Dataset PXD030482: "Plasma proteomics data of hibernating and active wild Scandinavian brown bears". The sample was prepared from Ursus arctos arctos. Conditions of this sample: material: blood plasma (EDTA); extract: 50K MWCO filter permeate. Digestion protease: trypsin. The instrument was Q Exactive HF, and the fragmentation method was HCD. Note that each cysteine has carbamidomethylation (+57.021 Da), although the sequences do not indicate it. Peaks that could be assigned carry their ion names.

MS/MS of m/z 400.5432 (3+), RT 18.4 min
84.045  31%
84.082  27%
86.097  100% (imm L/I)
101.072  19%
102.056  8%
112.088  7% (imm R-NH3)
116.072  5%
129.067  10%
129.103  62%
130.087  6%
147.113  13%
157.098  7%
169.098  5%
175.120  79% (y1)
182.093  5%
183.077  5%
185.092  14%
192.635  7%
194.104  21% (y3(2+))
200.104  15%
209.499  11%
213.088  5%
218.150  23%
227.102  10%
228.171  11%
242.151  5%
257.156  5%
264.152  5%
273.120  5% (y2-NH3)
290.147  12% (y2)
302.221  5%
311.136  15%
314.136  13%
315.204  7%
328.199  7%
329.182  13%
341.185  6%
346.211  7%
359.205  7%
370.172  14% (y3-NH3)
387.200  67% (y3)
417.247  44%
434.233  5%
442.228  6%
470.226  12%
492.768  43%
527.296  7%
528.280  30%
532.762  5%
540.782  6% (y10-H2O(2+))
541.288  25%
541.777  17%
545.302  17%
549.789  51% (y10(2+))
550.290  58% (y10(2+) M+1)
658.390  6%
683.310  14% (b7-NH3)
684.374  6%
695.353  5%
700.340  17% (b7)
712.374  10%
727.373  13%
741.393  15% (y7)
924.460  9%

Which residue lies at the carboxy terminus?
R, arginine.

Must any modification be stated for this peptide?
No, there is none to report.

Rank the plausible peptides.
TSNRPSGIPDR
Est. probability: 0.98
Runners-up: none

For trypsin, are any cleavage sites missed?
None present.

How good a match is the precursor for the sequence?
Theoretical m/z = 400.5424, thus error = +1.9 ppm.